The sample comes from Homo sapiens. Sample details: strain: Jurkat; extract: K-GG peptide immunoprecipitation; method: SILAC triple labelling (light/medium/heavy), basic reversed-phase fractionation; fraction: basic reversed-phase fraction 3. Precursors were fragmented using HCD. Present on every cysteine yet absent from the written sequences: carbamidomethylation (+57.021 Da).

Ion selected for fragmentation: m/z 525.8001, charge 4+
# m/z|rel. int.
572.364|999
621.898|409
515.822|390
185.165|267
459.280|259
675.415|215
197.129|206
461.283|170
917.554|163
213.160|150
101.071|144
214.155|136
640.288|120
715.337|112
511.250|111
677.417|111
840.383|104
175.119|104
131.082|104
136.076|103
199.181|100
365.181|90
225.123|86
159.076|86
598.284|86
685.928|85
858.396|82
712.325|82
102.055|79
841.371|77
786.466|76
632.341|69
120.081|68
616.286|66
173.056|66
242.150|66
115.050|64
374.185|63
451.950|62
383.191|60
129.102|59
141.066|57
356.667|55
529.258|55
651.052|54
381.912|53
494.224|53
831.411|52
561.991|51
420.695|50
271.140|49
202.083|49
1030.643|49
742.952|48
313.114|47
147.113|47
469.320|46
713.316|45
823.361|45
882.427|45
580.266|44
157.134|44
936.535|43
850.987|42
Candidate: QLGTESNQVLIKTLGTKRN
Posterior probability: 99%
Mods: none; Molecular formula: C89H158N28O30; Error: +0.7 ppm; Species: Homo sapiens; Precursor neutral mass: 2099.171 Da
Peak identities: a1 at 101.071 | immonium E at 102.055 | y1-H2O at 115.050 | GT-CO internal at 131.082 | GT-H2O internal at 141.066 | GT internal at 159.076 | VL-CO internal at 185.165 | SN internal at 202.083 | VL internal at 213.160 | a2 at 214.155 | b2-NH3 at 225.123 | b2 at 242.150 | y10³⁺ at 381.912 | b4-NH3 at 383.191 | y8²⁺ at 459.280 | b5-H2O at 511.250 | y9²⁺ at 515.822 | b5 at 529.258 | y10²⁺ at 572.364 | b6-H2O at 598.284 | y11²⁺ at 621.898 | y12-NH3²⁺ at 677.417 | y12²⁺ at 685.928 | b7-H2O at 712.325 | b7-NH3 at 713.316 | y13²⁺ at 742.952 | y14²⁺ at 786.466 | b8-H2O at 840.383 | b8-NH3 at 841.371 | y15²⁺ at 850.987 | b8 at 858.396 | y8 at 917.554 | y9 at 1030.643